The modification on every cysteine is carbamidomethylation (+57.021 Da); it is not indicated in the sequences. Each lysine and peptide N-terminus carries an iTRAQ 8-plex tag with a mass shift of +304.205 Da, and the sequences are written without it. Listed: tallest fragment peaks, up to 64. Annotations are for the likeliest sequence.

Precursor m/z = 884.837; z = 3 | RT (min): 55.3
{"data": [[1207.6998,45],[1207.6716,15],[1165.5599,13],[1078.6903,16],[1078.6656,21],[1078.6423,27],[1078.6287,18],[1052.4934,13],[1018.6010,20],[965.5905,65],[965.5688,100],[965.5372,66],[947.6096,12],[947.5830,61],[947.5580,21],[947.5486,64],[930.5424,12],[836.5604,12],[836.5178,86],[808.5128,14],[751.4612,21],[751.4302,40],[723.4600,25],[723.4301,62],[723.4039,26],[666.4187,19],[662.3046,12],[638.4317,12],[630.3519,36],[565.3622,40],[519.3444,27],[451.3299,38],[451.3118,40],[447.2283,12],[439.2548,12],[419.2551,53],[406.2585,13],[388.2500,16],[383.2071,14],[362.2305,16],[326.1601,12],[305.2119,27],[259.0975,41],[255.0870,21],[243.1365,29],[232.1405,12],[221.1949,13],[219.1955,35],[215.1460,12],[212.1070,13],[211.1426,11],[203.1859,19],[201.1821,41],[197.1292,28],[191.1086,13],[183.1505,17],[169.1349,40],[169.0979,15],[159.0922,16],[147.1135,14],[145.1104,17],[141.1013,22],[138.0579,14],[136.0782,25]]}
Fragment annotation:
| m/z | ion |
|---|---|
| 451.3118 | y1 |
| 565.3622 | y2 |
| 751.4302 | y3 |
| 947.5580 | y5 |
| 1018.6010 | y6 |
| 723.4039 | y11^2+ |
| 965.5372 | y15^2+ |
| 406.2585 | b1 |
| 519.3444 | b2 |
| 666.4187 | b3 |
| 723.4301 | b4 |
| 836.5178 | b5 |
| 965.5688 | b6 |
| 1078.6423 | b7 |
| 1207.6998 | b8 |
| 930.5424 | y5-NH3 |
| 947.5486 | b6-H2O |
| 141.1013 | AP-CO internal |
| 169.0979 | AP internal |
| 169.1349 | PV-CO internal |
| 197.1292 | PV internal |
| 383.2071 | PVW internal |
| 159.0922 | imm(W) |
| 305.2119 | intact tag |
Proposed peptide: TLFGIEIEAADGLAPVWNK
Probability correct: 0.99
Runners-up: n/a
Elemental formula: C109[13C]14H194N28[15N]2O34 | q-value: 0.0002 | Observed mass: 2651.489 Da | Residues whose order the peaks leave open: A9-L13, P15-V16

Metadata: The sample derives from Arachis hypogaea. Sample conditions: run type: fraction series; material: shell; extract: high-pH reversed-phase peptide fraction; itraq channels: mixed treatment conditions. Enzyme used for proteolysis: trypsin. The spectra were recorded on TripleTOF 5600.